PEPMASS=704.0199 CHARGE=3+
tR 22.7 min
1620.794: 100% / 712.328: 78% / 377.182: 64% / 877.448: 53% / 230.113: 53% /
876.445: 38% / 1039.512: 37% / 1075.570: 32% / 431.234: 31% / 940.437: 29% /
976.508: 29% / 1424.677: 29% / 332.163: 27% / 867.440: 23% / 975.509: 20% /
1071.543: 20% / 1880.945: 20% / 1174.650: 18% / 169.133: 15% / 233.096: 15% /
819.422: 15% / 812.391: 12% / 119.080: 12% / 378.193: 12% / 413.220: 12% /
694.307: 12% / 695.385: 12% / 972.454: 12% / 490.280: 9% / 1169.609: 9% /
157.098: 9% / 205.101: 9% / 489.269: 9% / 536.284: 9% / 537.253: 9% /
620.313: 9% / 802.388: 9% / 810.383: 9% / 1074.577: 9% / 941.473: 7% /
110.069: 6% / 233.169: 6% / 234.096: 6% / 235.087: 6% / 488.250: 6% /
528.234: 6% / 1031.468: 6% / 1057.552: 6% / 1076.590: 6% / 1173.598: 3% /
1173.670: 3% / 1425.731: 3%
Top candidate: TQFLPVGDNVVEVPSDHEK
Reliability: very high, 99%
Stretches of unproven order: T1-Q2, P5-V6, G7-V10, E12-V13, P14-S15, H17-K19
Annotation: 1620.79 = y15+ | 712.33 = y6+ | 377.18 = b3+ | 230.11 = b2+ | 1039.51 = y9+ | 940.44 = y8+ | 1424.68 = y13+ | 867.44 = y16++ | 1071.54 = b10+ | 1880.95 = y17+ | 413.22 = y3+ | 694.31 = y6-H2O+ | 157.10 = internal VG | 802.39 = y15-NH3++ | 110.07 = imm H | 528.23 = y4+

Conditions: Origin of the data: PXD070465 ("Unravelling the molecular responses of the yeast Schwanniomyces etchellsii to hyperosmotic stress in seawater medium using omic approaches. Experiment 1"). Sample details: organism: Schwanniomyces etchellsii; strain: CECT 11406; material: yeast cells. Enzyme: trypsin. Measurements were performed with TripleTOF 6600+ as the instrument.